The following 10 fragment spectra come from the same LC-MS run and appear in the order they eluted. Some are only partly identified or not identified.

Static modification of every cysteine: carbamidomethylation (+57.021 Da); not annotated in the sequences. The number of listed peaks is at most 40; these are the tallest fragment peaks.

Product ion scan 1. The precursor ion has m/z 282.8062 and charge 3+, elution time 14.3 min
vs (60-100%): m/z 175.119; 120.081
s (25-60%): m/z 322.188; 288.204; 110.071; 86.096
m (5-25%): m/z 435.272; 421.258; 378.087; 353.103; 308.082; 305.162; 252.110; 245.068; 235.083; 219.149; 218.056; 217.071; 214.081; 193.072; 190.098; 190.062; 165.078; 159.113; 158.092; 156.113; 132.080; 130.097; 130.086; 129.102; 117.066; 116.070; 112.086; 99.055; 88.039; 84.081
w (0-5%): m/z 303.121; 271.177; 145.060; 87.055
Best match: SSGGGGPATR (toss-up)
Fragment annotation: 112.086 Imm-R-17, 158.092 y1-17, 175.119 y1, 214.081 b3-18

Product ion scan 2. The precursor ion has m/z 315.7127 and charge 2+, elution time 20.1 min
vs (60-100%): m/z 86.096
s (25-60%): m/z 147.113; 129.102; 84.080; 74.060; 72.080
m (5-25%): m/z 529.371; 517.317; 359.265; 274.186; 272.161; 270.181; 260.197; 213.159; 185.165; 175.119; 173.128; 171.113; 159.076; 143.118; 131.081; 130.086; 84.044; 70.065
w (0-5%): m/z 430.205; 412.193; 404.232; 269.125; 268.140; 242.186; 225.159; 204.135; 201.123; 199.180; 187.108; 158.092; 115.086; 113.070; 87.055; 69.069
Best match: none found

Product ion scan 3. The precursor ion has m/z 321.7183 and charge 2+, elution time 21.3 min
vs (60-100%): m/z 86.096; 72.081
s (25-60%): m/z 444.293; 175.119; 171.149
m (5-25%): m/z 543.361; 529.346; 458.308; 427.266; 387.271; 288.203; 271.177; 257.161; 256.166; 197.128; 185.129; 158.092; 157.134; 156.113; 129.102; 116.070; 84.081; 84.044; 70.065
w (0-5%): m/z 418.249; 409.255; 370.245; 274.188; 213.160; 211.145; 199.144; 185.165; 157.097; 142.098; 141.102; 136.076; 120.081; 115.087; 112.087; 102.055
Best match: none found

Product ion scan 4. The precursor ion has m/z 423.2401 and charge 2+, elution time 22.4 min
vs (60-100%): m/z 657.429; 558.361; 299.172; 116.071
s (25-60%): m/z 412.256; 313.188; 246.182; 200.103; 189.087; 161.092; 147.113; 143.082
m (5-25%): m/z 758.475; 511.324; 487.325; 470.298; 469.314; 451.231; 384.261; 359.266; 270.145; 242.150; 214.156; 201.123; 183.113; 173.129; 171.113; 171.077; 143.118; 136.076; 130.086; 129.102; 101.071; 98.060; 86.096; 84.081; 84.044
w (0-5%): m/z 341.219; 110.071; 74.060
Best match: VAAASIDAK (toss-up); or AAGVDALTK (long shot)
Fragment annotation for the leading candidate: 84.081 Imm-K-17, 86.096 Imm-L/I, 129.102 y1-18, 130.086 y1-17, 143.118 a2, 147.113 y1, 171.113 b2, 201.123 y2-17, 214.156 a3, 242.150 b3, 313.188 b4
Probable second peptide in the scan: STVAQIVK [z=2] - 189.087 b2, 246.182 y2, 359.266 y3, 487.325 y4, 558.361 y5, 657.429 y6, 758.475 y7

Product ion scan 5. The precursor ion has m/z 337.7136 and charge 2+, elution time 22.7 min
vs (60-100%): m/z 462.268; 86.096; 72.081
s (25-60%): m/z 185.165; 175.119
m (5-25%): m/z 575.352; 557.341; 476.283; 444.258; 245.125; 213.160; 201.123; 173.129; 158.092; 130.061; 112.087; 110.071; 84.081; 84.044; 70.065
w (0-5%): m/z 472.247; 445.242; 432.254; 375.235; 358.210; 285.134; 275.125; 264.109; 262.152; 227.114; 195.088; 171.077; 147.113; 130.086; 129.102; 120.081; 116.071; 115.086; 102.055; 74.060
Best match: VVSGKGK (likely)
Fragment annotation: 72.081 Imm-V, 84.081 Imm-K-17, 129.102 y1-18, 130.086 y1-17, 147.113 y1, 476.283 y5, 557.341 y6-18, 575.352 y6

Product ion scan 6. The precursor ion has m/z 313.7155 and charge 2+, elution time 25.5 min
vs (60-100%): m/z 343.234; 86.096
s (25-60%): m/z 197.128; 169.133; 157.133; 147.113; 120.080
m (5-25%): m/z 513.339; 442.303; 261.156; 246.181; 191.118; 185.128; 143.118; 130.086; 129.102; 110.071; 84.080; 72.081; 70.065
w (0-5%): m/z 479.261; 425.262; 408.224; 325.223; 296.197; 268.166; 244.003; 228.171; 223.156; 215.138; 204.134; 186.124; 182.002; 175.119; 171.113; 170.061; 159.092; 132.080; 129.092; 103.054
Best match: none found

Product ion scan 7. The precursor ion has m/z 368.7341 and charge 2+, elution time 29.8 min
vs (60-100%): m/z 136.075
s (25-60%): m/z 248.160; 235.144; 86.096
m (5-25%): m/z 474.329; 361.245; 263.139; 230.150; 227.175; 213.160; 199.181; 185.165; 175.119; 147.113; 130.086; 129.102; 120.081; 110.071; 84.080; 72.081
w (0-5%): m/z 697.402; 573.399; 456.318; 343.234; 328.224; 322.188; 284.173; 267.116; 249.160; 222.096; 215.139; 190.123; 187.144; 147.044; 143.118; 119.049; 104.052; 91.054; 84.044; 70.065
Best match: none found

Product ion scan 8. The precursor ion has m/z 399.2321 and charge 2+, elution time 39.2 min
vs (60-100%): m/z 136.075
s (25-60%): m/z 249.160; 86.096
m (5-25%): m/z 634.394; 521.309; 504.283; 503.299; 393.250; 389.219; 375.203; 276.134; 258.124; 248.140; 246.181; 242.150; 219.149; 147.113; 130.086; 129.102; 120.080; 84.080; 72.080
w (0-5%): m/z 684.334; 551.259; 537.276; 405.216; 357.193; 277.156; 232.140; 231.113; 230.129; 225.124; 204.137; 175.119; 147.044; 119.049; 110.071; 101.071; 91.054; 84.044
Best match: no confident match

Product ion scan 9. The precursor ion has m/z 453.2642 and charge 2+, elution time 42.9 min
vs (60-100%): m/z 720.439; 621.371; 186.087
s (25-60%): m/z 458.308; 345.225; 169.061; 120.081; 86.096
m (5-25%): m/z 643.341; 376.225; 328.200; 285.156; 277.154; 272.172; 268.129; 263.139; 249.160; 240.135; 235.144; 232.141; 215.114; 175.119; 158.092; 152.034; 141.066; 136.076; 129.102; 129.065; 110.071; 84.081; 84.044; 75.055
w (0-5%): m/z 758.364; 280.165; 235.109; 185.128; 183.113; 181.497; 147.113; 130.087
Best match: unknown

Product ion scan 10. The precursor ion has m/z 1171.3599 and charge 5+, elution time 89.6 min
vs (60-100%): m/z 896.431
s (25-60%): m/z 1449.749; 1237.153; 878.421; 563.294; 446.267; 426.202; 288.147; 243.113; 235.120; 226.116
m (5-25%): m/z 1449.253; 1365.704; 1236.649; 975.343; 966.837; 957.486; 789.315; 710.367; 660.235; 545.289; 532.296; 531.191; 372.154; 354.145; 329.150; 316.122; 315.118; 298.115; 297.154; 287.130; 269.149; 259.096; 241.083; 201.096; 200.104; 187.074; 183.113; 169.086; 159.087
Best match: no peptide assigned

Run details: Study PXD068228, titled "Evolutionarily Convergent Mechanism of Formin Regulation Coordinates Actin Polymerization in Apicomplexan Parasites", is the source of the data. The material is from Toxoplasma gondii ME49. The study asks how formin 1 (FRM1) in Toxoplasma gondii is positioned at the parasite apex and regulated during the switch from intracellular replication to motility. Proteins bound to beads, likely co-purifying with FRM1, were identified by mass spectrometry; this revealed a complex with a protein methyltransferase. The sample: strain: ME49; extract: in-gel tryptic digest. Digestion: trypsin. Spectra from Orbitrap Eclipse.